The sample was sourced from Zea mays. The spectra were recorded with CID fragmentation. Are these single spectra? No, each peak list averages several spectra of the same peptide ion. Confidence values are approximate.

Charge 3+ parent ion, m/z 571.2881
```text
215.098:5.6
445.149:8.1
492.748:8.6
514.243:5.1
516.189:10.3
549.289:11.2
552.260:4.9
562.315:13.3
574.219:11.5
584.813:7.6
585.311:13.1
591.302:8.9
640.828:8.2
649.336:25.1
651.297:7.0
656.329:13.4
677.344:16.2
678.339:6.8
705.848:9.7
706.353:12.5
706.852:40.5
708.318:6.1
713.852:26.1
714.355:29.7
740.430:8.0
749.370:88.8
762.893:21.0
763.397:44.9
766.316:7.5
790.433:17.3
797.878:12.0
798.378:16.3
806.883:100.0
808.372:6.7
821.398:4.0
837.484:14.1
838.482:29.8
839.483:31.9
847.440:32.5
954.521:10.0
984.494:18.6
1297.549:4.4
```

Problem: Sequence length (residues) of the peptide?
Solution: A total of 17 residues.

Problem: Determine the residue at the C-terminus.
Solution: Lysine (K).

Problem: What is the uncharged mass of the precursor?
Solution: 1710.842 Da, i.e. (m/z − 1.00728) × 3.

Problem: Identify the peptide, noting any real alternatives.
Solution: VDAEEALHGLN[Deamidated]GSTIGK
Confidence in the match: 0.99

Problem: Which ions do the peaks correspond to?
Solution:
mz,ion
215.10,b2+
445.15,DAEE internal
492.75,y10++
549.29,y11++
562.32,y6+
584.81,y12++
640.83,y13-NH3++
649.34,y13++
677.34,y7+
678.34,y7+ isotope
713.85,y14++
714.36,y14++ isotope
749.37,y15++
790.43,y8+
797.88,y16-H2O++
798.38,y16-NH3++
806.88,y16++
847.44,y9+
984.49,y10+